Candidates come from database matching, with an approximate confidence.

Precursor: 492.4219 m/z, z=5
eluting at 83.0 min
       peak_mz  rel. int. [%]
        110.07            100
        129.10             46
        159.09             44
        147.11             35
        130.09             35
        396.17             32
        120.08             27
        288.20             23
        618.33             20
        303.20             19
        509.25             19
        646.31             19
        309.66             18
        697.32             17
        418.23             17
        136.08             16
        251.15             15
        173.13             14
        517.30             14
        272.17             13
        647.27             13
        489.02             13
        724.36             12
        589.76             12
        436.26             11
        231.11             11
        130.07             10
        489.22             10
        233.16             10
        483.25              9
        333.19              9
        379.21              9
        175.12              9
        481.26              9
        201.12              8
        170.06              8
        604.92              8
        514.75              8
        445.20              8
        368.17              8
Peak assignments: 147.11 (y1 +K), 303.20 (y3 +GV), 418.23 (y4 +D), 517.30 (y5 +V), 514.75 (y10++), 396.17 (b3 +[-17.0265]-QFH), 509.25 (b4 +L), 646.31 (b5 +H), 589.76 (b10++), 647.27 (b11++ +D), 129.10 (y1-H2O), 130.09 (y1-NH3), 231.11 (a2), 368.17 (a3), 481.26 (a4), 489.02 (precursor-NH3^5), 173.13 (internal-TV-CO), 201.12 (internal-TV), 251.15 (internal-HL), 110.07 (imm(H)), 120.08 (imm(F)), 159.09 (imm(W)), 489.22 (precursor-NH3^5 M+1)
Proposed peptide: [-17.0265]-QFHLHWGSSDDHGSEHTVDGVK
Match confidence: 0.90
Alternative assignments: nothing close
Precursor mass error: -0.1 ppm; Intensity explained: 72%; Backbone bonds with an ion: 10 of 21; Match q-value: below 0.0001; Order not fixed by the main ion series: Q1-H3, W6-D10, G13-T17, G20-V21

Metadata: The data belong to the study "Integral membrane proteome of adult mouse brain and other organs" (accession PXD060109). Organism: Mus musculus. Recorded for this sample: genotype: wild type; material: skeletal muscle; extract: integral membrane fraction (carbonate-extracted); time: adult. Proteolysis was carried out with trypsin.